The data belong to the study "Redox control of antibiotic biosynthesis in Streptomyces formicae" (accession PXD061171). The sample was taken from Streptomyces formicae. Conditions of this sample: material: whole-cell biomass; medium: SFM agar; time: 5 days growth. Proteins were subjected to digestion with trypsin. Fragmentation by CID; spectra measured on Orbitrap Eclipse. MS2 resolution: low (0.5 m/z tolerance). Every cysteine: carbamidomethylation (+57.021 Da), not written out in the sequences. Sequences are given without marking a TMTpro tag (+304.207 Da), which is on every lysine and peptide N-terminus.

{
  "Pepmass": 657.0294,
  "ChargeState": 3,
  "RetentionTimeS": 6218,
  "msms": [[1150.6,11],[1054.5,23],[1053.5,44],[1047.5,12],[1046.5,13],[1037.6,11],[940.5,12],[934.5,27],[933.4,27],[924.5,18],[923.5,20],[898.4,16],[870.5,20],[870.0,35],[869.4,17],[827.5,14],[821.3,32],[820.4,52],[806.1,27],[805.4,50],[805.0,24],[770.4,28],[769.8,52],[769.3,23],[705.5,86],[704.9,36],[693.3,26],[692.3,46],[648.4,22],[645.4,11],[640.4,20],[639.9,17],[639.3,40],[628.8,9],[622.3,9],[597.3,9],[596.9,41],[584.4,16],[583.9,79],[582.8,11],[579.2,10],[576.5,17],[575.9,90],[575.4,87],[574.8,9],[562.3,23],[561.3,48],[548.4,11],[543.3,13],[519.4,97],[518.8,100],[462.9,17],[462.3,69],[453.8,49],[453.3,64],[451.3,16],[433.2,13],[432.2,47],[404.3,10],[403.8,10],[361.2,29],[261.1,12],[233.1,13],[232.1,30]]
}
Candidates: {"TFVATVLLQMEAEGR": "99%"}
Elemental formula: C81[13C]7H146N20[15N]2O26S
Calculated mass: 1968.0675 Da
Intensity explained: 41%
Bonds covered: 8 of 14
Neutral mass: 1968.066 Da
Peak identities:
m/z 232.1: y2
m/z 361.2: y3
m/z 432.2: y4
m/z 561.3: y5
m/z 692.3: y6
m/z 820.4: y7
m/z 933.4: y8
m/z 1046.5: y9
m/z 923.5: b6
m/z 518.8: b7^2+
m/z 575.4: b8^2+
m/z 639.3: b9^2+
m/z 704.9: b10^2+
m/z 769.8: b11^2+
m/z 805.4: b12^2+
m/z 870.0: b13^2+
m/z 433.2: y4 M+1
m/z 562.3: y5 M+1
m/z 693.3: y6 M+1
m/z 821.3: y7 M+1